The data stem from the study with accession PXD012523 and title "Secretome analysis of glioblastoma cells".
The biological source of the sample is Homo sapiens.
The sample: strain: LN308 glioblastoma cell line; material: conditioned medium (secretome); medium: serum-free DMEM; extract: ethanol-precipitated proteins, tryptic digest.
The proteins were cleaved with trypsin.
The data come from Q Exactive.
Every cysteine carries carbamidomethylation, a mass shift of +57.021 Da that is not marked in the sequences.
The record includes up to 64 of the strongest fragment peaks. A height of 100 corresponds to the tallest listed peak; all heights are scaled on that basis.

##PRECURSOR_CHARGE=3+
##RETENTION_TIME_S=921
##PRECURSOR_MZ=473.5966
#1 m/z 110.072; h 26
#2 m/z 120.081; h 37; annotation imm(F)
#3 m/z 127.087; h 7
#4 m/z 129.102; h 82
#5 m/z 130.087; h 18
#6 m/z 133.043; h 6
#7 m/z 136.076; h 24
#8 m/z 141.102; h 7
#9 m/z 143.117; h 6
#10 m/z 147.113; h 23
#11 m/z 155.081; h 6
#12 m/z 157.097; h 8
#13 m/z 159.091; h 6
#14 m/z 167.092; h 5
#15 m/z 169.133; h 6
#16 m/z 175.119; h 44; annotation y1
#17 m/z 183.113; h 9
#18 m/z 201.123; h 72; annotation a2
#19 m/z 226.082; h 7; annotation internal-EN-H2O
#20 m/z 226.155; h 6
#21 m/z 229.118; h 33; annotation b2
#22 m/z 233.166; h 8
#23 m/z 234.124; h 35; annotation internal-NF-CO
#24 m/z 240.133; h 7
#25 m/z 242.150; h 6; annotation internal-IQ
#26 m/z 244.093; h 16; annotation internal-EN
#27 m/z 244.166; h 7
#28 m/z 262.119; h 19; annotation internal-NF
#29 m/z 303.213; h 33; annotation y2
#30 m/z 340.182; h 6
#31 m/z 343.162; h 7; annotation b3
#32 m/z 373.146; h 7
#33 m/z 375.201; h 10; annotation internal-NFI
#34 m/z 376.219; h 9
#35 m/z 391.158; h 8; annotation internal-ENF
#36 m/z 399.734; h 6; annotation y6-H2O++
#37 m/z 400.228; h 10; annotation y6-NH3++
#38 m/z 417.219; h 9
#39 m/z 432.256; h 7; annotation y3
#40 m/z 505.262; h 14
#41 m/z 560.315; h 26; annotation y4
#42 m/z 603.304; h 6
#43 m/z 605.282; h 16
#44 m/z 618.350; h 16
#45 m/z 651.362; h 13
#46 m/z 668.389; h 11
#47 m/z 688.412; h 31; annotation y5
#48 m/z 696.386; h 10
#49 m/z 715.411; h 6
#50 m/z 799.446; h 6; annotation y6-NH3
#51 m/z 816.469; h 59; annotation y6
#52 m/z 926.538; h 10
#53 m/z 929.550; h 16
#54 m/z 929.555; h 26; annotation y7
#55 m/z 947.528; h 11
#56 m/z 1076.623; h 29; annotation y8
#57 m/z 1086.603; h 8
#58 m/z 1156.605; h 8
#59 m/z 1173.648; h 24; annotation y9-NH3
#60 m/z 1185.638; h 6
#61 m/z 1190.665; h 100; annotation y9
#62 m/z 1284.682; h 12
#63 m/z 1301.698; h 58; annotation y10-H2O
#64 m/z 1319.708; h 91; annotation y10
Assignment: VENFIQKQEKR (confidence 99%)
Modified residues: none
Molecular formula: C62H103N19O19
Mass error: +0.1 ppm
Intensity explained: 64%
Measured neutral mass: 1417.768 Da
Order not shown by the fragments: none